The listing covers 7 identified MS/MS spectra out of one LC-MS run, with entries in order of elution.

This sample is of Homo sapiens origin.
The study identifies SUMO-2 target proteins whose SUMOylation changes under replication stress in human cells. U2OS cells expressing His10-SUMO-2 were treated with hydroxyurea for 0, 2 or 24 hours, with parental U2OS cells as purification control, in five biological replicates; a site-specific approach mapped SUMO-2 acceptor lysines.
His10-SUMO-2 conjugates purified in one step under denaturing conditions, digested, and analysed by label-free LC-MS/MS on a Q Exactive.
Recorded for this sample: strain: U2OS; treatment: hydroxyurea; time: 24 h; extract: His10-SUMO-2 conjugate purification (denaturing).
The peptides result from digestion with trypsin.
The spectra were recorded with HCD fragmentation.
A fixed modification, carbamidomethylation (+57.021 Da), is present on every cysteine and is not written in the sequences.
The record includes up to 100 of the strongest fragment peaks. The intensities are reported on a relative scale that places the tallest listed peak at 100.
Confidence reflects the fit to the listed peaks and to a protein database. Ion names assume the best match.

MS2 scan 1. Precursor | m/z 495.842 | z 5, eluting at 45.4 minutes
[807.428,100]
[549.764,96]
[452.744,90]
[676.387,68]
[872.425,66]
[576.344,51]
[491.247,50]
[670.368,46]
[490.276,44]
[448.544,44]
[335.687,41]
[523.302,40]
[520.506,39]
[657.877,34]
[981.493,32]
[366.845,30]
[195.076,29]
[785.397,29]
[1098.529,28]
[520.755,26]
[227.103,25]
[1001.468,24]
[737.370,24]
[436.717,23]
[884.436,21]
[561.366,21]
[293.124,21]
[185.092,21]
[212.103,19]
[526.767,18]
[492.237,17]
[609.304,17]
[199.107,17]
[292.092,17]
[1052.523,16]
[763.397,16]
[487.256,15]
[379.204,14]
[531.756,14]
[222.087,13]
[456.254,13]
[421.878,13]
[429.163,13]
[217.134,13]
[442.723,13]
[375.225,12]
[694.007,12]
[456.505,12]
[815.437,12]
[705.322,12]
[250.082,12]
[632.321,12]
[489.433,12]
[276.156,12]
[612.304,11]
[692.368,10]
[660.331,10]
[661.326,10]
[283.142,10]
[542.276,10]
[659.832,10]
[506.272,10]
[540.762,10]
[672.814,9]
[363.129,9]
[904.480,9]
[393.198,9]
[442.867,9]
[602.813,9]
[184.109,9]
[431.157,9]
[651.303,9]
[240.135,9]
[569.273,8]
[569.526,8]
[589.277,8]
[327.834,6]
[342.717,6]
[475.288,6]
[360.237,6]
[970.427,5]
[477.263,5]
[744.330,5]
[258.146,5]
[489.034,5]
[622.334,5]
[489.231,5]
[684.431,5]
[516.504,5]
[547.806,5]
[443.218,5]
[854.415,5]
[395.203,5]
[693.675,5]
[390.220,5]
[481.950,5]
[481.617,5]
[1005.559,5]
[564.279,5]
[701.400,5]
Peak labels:
360.24,y3 +RGK
523.30,y4 +Y
670.37,y5 +F
335.69,y5^2
785.40,y6 +D
393.20,y6^2
872.43,y7 +S
436.72,y7^2
1001.47,y8 +E
1098.53,y9 +P
549.76,y9^2
366.85,y9^3
612.30,y15^3
661.33,y16^3 +F
693.68,y17^3 +P
212.10,b2 +NP
492.24,b13^3
564.28,b15^3 +ES
506.27,y4-NH3
854.42,y7-H2O
540.76,y9-H2O^2
195.08,b2-NH3
184.11,a2
283.14,int. PNA
429.16,int. SDPE
694.01,y17^3 13C
Best match: NPNAPFQIRHSDPESDFYRGK
Match confidence: confident
Protein's organism: Homo sapiens
Measured neutral mass: 2474.174 Da

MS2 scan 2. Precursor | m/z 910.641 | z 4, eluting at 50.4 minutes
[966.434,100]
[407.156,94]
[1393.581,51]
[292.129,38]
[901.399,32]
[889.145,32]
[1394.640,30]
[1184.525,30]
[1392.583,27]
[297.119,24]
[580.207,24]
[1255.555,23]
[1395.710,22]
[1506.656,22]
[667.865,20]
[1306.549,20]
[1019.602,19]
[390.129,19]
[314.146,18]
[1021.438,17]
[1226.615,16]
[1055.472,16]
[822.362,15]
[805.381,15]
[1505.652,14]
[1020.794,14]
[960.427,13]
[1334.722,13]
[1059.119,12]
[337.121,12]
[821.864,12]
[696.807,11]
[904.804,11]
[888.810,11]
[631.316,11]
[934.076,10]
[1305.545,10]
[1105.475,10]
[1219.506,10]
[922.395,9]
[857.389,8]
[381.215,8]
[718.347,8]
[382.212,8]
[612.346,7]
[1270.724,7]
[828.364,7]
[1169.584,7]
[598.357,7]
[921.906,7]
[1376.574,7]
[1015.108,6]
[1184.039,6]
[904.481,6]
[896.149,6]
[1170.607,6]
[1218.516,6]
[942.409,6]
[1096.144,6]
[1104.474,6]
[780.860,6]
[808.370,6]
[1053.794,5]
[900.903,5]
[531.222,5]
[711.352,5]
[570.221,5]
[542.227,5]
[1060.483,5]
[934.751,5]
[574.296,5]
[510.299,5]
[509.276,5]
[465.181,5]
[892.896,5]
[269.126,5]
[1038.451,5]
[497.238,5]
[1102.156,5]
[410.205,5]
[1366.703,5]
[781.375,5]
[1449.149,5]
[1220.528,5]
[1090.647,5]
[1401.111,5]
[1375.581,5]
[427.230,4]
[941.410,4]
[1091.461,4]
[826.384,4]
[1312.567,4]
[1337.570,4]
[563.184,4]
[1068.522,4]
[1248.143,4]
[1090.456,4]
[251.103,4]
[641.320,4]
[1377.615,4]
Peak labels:
574.30,y6
631.32,y7 +G
718.35,y8 +S
805.38,y9 +S
1055.47,y11 +SY
1184.53,y12 +E
1255.56,y13 +A
696.81,y14^2 +H
780.86,y16^2 +PA
1184.04,y25^2
934.08,y29^3
1449.15,y30^2 +P
966.43,y30^3
1020.79,y31^3 +Y
1059.12,y32^3 +D
337.12,b2 +(ac)-MY
465.18,b3 +Q
580.21,b4 +D
1038.45,y11-NH3
1375.58,y14-NH3
1306.55,y27-NH3^2
563.18,b4-NH3
1219.51,b23-H2O^2
269.13,int. PGN
314.15,int. GQQ
407.16,int. YQD
531.22,int. PGNFD
570.22,int. YQDY
1376.57,y14-NH3 13C
Best match: (ac)-MYQDYPGNFDTSSRGSSGSPAHAESYSSGGGGQQK
Match confidence: probable
Protein's organism: Homo sapiens
Measured neutral mass: 3638.535 Da

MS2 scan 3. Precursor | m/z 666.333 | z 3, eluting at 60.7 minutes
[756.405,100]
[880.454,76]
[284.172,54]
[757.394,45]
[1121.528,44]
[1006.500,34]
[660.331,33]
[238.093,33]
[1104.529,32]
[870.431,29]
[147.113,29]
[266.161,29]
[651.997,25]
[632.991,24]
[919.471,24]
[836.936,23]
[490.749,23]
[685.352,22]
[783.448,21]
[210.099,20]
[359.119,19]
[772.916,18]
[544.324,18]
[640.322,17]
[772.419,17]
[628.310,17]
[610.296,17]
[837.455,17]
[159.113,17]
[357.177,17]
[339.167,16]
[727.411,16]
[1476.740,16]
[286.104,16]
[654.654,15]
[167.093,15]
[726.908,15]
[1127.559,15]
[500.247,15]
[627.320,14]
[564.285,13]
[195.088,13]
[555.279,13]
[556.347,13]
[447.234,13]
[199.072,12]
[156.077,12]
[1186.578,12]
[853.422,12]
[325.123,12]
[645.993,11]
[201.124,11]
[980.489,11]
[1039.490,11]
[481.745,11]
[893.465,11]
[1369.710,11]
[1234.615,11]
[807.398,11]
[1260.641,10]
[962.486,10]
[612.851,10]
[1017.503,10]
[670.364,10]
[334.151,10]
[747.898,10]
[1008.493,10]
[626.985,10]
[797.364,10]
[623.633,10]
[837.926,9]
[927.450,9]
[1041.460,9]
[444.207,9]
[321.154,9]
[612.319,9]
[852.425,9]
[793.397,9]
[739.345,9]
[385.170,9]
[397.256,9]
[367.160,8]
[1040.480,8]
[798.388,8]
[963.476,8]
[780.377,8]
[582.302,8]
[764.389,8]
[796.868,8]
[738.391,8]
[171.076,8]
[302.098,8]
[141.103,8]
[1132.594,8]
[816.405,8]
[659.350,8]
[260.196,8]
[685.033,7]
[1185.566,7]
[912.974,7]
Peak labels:
147.11,y1 +K
284.17,y2 +H
500.25,y4 +SE
628.31,y5 +Q
870.43,y7 +LE
1017.50,y8 +F
1104.53,y9 +S
772.42,y13^2
836.94,y14^2 +E
880.45,y15^2 +S
632.99,y16^3 +H
238.09,b2 +(carb)-GH
325.12,b3 +S
334.15,b6^2 +EGR
780.38,b7 +L
893.47,b8 +L
447.23,b8^2
980.49,b9 +S
490.75,b9^2
1127.56,b10 +F
564.29,b10^2
685.35,b12^2 +LE
266.16,y2-H2O
610.30,y5-H2O
739.35,y6-H2O
852.43,y7-H2O
962.49,b9-H2O
963.48,b9-NH3
481.75,b9-H2O^2
555.28,b10-H2O^2
612.32,b11-NH3^2
210.10,a2
660.33,p-H2O^3
772.92,y13^2 13C
Best match: (carb)-GHSEGRLLSFLEQSEHK
Match confidence: confident
Protein's organism: Homo sapiens
Measured neutral mass: 1995.977 Da

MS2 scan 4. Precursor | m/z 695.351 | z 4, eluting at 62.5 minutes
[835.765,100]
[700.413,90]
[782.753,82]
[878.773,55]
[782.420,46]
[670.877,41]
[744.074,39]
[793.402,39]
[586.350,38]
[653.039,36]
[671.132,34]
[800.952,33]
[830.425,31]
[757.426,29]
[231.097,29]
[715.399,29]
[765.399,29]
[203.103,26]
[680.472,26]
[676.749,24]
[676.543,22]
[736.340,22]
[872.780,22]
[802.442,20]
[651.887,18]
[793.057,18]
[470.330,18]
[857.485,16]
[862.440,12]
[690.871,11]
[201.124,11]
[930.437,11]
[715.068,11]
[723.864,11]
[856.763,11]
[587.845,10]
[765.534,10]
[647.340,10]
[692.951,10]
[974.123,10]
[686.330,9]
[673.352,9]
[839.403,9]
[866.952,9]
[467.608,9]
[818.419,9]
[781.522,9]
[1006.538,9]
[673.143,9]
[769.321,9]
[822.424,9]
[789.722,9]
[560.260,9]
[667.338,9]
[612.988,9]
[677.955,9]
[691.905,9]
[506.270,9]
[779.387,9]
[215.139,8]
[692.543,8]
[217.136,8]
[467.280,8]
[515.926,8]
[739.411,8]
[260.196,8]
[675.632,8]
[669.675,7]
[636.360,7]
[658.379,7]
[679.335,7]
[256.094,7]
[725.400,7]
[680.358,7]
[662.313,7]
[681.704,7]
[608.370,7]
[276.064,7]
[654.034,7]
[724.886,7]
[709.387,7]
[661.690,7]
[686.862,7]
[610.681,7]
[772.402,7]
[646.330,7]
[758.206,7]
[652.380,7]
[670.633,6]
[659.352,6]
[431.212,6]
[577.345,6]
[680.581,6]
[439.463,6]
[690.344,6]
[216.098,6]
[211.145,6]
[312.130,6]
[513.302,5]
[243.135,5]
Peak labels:
608.37,y11^2
651.89,y12^2 +S
700.41,y13^2 +P
467.28,y13^3
757.43,y14^2 +N
800.95,y15^2 +S
857.49,y16^2 +I
653.04,y18^3 +SR
715.07,y19^3 +W
744.07,y20^3 +S
782.42,y21^3 +D
835.77,y22^3 +C
878.77,y23^3 +E
201.12,y2-NH3
691.91,y13-NH3^2
256.09,b2-H2O
782.75,y21^3 13C
Best match: (carb)-TECDSWSRISNPSAFSIVPRRAAK
Match confidence: confident
Protein's organism: Homo sapiens
Measured neutral mass: 2777.375 Da

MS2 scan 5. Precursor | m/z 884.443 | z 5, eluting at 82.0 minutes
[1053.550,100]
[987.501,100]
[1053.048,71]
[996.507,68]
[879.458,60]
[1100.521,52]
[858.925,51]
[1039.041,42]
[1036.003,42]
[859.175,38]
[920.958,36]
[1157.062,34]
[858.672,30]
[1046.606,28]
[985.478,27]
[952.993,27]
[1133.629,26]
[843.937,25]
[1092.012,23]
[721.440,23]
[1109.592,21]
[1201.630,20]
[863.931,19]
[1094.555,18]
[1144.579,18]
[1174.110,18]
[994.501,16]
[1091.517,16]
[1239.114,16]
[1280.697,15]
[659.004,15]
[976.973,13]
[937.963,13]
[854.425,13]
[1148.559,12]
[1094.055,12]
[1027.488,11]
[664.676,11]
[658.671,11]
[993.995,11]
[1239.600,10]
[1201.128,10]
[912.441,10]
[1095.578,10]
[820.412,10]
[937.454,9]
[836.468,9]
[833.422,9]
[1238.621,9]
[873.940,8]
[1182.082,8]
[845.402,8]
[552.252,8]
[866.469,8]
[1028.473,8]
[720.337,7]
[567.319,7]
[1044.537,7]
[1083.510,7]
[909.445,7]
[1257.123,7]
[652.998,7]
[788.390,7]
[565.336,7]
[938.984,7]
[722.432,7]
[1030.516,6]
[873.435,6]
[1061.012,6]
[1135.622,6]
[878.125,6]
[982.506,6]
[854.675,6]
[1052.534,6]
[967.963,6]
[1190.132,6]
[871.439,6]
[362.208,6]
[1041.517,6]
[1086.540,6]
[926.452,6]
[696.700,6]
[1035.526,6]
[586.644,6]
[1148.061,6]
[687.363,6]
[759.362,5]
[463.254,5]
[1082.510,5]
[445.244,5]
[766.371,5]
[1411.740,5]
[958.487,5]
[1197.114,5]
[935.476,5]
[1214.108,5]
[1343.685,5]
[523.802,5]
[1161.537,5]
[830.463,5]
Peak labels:
721.44,y6
836.47,y7 +D
1046.61,y9 +PL
523.80,y9^2
1133.63,y10 +S
567.32,y10^2
1280.70,y11 +F
1411.74,y12 +M
820.41,y14^2 +NN
863.93,y15^2 +S
920.96,y16^2 +N
985.48,y17^2 +E
1036.00,y18^2 +T
1100.52,y19^2 +E
1157.06,y20^2 +I
1257.12,y22^2 +SI
552.25,b4
720.34,b6 +PA
833.42,b7 +I
843.94,b15^2
879.46,b16^2 +A
586.64,b16^3
952.99,b17^2 +F
996.51,b18^2 +S
664.68,b18^3
1053.05,b19^2 +I
1109.59,b20^2 +I
1174.11,b21^2 +E
912.44,y16-NH3^2
976.97,y17-NH3^2
1027.49,y18-NH3^2
1091.52,y19-H2O^2
1092.01,y19-NH3^2
1148.06,y20-H2O^2
1148.56,y20-NH3^2
1030.52,b9-H2O
987.50,b18-H2O^2
1044.54,b19-NH3^2
445.24,int. FSPL
1053.55,b19^2 13C
Best match: RHEEPAITNGPRITNAFSIIETENSNNMFSPLDLRASFK via the M+1 peak
Match confidence: probable
Protein's organism: Homo sapiens
Measured neutral mass: 4417.179 Da (M+1 peak)

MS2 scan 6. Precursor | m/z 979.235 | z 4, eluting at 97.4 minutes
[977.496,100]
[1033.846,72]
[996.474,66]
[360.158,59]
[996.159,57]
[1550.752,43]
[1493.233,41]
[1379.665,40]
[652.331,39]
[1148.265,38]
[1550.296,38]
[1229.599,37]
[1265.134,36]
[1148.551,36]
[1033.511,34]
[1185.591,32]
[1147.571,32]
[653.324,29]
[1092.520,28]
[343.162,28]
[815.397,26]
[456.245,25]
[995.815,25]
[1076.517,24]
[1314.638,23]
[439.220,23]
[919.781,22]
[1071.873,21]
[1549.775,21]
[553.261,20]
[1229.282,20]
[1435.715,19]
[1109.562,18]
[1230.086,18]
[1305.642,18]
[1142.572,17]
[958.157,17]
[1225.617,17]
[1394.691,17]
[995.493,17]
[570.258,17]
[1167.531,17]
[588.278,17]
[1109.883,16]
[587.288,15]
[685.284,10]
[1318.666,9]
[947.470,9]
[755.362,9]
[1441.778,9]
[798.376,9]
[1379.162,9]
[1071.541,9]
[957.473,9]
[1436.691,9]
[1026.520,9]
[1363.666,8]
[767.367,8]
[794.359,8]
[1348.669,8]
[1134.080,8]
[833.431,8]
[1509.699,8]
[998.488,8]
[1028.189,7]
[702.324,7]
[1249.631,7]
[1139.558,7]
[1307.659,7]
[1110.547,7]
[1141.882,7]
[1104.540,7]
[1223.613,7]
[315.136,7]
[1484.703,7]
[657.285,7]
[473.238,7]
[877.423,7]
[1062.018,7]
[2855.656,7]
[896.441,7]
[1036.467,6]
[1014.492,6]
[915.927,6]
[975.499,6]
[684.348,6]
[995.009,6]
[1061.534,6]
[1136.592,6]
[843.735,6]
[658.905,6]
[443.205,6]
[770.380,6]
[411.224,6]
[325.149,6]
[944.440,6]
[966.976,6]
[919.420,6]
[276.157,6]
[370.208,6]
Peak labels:
276.16,y2 +EK
439.22,y3 +Y
553.26,y4 +N
652.33,y5 +V
767.37,y6 +D
977.50,y8 +PI
1092.52,y9 +D
1307.66,y11 +SK
1394.69,y12 +S
1509.70,y13 +D
755.36,y13^2
1104.54,y20^2
1229.60,y22^2 +YS
1265.13,y23^2 +A
843.74,y23^3
1314.64,y24^2 +V
1379.16,y25^2 +E
919.78,y25^3
1435.72,y26^2 +I
957.47,y26^3
1493.23,y27^2 +D
995.82,y27^3
1549.78,y28^2 +L
1033.51,y28^3
1147.57,y31^3 +DNL
360.16,b3 +VEM
473.24,b4 +L
588.28,b5 +D
702.32,b6 +N
815.40,b7 +L
1305.64,y24-H2O^2
1484.70,y27-NH3^2
570.26,b5-H2O
685.28,b6-NH3
798.38,b7-NH3
1139.56,b10-NH3
1136.59,b21-NH3^2
343.16,int. LDN
456.25,int. LDNL
1033.85,y28^3 13C
1379.67,y25^2 13C
Best match: VEMLDNLLDIEVAYSLLRGGSDDSSKDPIDVNYEK via the M+1 peak
Match confidence: probable
Protein's organism: Homo sapiens
Measured neutral mass: 3912.911 Da (M+1 peak)

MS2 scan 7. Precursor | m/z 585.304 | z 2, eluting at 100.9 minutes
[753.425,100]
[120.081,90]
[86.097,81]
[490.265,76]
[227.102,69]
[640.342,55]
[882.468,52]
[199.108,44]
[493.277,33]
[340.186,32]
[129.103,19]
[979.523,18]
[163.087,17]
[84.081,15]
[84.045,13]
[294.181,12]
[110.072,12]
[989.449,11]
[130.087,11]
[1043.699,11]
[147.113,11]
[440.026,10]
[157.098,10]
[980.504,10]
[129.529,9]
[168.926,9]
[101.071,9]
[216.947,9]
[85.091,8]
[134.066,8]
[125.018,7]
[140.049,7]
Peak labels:
147.11,y1 +K
294.18,y2 +F
493.28,y4 +AQ
640.34,y5 +F
753.43,y6 +L
882.47,y7 +E
979.52,y8 +P
490.27,y8^2
129.10,y1-H2O
130.09,y1-NH3
163.09,a1
199.11,int. PE-CO
227.10,int. PE
340.19,int. PEL
84.05,immonium E-H2O
84.08,immonium K-NH3
86.10,immonium L/I
101.07,immonium Q
120.08,immonium F
Best match: (carb)-FPELFAQFK
Match confidence: confident
Protein's organism: Homo sapiens
Measured neutral mass: 1168.593 Da